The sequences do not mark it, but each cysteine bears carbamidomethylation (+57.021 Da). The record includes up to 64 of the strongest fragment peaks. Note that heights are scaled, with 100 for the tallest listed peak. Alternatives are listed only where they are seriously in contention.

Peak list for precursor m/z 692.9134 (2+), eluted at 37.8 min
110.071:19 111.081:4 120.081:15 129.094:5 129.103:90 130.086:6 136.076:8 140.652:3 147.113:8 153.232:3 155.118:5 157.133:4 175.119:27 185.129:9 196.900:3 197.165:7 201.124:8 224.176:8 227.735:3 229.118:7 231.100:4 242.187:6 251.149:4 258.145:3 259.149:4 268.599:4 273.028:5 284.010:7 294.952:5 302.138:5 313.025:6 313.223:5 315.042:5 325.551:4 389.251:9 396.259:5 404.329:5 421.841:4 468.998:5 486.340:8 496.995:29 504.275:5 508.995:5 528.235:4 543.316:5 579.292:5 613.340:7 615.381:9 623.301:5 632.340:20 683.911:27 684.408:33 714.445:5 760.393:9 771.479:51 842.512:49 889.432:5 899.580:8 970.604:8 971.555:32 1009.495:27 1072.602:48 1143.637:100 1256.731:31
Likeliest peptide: KLATEAGVEVIVR
Conf.: 99%
PTMs: none | Monoisotopic mass: 1383.8086 Da | Mass error: +2.7 ppm | Share of listed intensity explained: 55% | Cleavages seen: 10 of 12 | Order taken from the database: V10-V12
Fragment annotation:
175.12	y1
486.34	y4
615.38	y5
714.45	y6
771.48	y7
842.51	y8
971.56	y9
1072.60	y10
1143.64	y11
1256.73	y12
242.19	b2
313.22	b3
543.32	b5
224.18	b2-H2O
396.26	b4-H2O
683.91	parent-H2O^2+
684.41	parent-NH3^2+
157.13	LA-CO internal
185.13	LA internal
201.12	VE-CO internal
229.12	VE internal

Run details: Sample from Homo sapiens. The enzyme used for digestion was trypsin. Frag. method: HCD.